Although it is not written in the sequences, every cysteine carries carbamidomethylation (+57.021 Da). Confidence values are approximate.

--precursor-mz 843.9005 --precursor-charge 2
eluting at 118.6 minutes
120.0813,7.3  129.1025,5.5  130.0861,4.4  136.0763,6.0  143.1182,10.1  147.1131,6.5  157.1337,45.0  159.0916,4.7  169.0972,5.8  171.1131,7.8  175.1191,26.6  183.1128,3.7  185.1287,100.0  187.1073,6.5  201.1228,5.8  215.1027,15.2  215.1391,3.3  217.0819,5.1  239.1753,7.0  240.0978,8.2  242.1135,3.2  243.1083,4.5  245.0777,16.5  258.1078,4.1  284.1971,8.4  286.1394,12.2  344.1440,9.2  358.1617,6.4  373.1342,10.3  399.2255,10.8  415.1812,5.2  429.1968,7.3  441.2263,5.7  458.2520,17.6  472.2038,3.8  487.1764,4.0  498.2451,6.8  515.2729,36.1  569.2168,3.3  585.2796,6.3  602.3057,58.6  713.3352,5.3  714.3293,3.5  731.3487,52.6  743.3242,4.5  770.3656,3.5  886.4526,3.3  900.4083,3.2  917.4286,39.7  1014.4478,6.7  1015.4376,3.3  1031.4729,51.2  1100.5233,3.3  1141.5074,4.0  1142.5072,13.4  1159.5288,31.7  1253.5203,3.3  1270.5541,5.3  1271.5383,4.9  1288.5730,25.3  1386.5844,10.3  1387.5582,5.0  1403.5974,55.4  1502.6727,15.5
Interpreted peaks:
y1+ +R 175.12
y3+ +PW 458.25
y4+ +G 515.27
y5+ +S 602.31
y6+ +E 731.35
y7+ +W 917.43
y8+ +N 1031.47
y9+ +Q 1159.53
y10+ +E 1288.57
y11+ +D 1403.60
y12+ +V 1502.67
b2+ +LA 185.13
b3+ +V 284.20
b4+ +D 399.23
b7+ +EQN 770.37
y3-NH3+ 441.23
y4-NH3+ 498.25
y5-NH3+ 585.28
y6-H2O+ 713.34
y7-NH3+ 900.41
y8-NH3+ 1014.45
y9-NH3+ 1142.51
y10-H2O+ 1270.55
y10-NH3+ 1271.54
y11-NH3+ 1386.58
y12-NH3++ 743.32
a2+ 157.13
int. AV-CO 143.12
int. AV 171.11
int. VD-CO 187.11
int. VD 215.10
int. ES 217.08
int. EQ-H2O 240.10
int. SGP 242.11
int. QN 243.11
int. DE 245.08
int. EQ 258.11
int. AVD 286.14
int. VDE 344.14
int. DEQ 373.13
int. AVDE 415.18
int. VDEQ 472.20
int. DEQN 487.18
immonium W 159.09
Proposed sequence: LAVDEQNWESGPWR
How sure: near certain
PTMs: none
Elemental formula: C75H107N21O24
Monoisotopic mass: 1685.7798 Da
Error: +3.9 ppm
Bonds covered: 11 of 13
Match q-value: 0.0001
Source protein: Peptidase M3A/M3B catalytic domain-containing protein (eelo-2, O62512)
Protein positions: 274-287

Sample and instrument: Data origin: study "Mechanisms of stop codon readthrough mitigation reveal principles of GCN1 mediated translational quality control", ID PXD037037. Species listed for the study: Caenorhabditis elegans and Homo sapiens. The protein sample was treated with trypsin for digestion. Spectra from Q Exactive HF, fragmentation method HCD.